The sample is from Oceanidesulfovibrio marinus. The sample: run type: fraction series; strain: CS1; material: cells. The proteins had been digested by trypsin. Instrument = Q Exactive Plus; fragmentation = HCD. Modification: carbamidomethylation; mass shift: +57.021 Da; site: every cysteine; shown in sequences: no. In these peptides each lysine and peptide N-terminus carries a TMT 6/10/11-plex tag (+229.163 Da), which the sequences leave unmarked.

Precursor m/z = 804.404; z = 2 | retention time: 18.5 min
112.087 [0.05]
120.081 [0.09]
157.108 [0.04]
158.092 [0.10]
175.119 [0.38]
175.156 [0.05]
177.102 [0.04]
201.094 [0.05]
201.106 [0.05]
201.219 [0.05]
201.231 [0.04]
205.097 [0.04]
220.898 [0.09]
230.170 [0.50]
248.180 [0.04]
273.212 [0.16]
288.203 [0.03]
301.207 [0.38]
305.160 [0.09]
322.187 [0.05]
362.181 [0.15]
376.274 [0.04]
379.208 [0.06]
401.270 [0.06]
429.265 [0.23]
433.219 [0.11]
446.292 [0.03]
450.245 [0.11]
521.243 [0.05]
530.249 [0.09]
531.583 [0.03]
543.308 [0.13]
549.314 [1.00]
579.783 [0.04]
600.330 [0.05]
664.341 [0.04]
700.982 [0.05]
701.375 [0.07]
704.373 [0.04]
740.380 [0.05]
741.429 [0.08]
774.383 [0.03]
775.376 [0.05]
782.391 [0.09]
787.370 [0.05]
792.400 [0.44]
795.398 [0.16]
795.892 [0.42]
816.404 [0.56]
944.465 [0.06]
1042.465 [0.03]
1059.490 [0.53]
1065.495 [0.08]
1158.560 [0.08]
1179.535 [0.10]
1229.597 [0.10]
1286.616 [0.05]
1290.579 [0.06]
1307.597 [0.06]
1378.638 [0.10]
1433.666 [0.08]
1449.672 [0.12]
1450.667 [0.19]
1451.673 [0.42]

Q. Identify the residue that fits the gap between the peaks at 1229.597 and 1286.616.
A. The gap comes to 57.019. The residue that fits is glycine (G), residue mass 57.021.

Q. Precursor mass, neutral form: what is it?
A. 1606.793 Da, where the mass equals 2 times (m/z − 1.00728).

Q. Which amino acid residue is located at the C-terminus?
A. That is arginine (R).

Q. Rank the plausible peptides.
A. AQNGTDQDVAGFR
How sure: 99%

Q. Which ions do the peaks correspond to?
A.
* 112.09 = immonium R-NH3
* 120.08 = immonium F
* 157.11 = y1-H2O
* 158.09 = y1-NH3
* 175.12 = y1
* 177.10 = GF-CO internal
* 205.10 = GF internal
* 230.17 = cleaved tag
* 273.21 = a1
* 301.21 = b1
* 305.16 = y2-NH3
* 322.19 = y2
* 362.18 = y3-NH3
* 379.21 = y3
* 401.27 = a2
* 429.27 = b2
* 433.22 = y4-NH3
* 450.25 = y4
* 543.31 = b3
* 549.31 = y5
* 600.33 = b4
* 664.34 = y6
* 701.38 = b5
* 774.38 = y7-H2O
* 775.38 = y7-NH3
* 792.40 = y7
* 795.40 = prec-H2O²⁺
* 795.89 = prec-NH3²⁺
* 816.40 = b6
* 944.47 = b7
* 1042.47 = b8-NH3
* 1059.49 = b8
* 1065.50 = y10
* 1158.56 = b9
* 1179.54 = y11
* 1229.60 = b10
* 1286.62 = b11
* 1290.58 = y12-NH3
* 1307.60 = y12

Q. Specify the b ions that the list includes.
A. b1, b2, b3, b4, b5, b6, b7, b8, b9, b10 and b11.

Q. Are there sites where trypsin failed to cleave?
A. No, none.

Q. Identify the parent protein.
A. OmpH family outer membrane protein (E8L03_09855, A0ABX6NF63), residues 135 to 147; it is shared, with other genes numbering 1.

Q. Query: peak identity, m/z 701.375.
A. What appears at m/z 701.375 is b5, namely the first 5 residues (AQNGT), charge 1+.